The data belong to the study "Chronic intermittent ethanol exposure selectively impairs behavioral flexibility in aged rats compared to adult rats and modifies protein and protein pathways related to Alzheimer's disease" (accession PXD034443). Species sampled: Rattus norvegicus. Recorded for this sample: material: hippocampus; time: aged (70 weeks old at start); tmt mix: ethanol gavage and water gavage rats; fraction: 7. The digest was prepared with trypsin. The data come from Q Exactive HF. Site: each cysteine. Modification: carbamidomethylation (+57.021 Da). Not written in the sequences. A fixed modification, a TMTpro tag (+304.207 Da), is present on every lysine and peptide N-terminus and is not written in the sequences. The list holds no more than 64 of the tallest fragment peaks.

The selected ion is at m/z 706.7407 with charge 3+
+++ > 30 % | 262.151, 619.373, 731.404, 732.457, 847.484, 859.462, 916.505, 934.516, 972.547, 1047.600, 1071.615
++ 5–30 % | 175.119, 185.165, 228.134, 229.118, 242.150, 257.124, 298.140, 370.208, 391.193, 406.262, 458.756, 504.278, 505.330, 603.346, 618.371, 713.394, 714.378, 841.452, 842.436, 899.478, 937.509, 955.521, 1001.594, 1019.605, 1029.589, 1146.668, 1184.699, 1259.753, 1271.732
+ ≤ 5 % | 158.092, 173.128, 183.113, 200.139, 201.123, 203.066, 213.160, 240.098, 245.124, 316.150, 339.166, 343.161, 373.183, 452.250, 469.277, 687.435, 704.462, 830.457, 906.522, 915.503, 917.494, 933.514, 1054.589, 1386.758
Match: TVNLDSLVLQQVLESR
Posterior probability: 0.99
PTMs: only the fixed ones; Molecular formula: C86[13C]7H161N23[15N]2O30; Calculated mass: 2117.2017 Da; Mass error: -0.7 ppm; Cleavages seen: 15 of 15; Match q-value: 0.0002; Residues the ladder does not order: none
Peak assignments:
972.547: y8
934.516: b6
619.373: b3
916.505: b6-H2O
859.462: y7
1071.615: y9
731.404: y6
847.484: b5
1047.600: b7
732.457: b4
262.151: y2
1029.589: b7-H2O
603.346: y5
1146.668: b8
505.330: b2
504.278: y4
391.193: y3
842.436: y7-NH3
406.262: b1
841.452: y7-H2O
175.119: y1
298.140: internal LDS-H2O
1019.605: a7
1271.732: y11
242.150: internal LQ
714.378: y6-NH3
185.165: internal LV-CO
1259.753: b9
1184.699: y10
229.118: internal LD
713.394: y6-H2O
228.134: internal NL
955.521: y8-NH3
370.208: internal LQQ
257.124: internal QQ
1054.589: y9-NH3
830.457: b5-NH3
213.160: internal LV
906.522: a6
469.277: internal VLQQ
1386.758: y12
245.124: y2-NH3
200.139: internal NL-CO
173.128: internal SL-CO
917.494: b6-NH3
343.161: internal NLD
201.123: internal SL
373.183: y3-H2O
316.150: internal LDS
158.092: y1-NH3
183.113: internal SL-H2O
704.462: a4
203.066: internal DS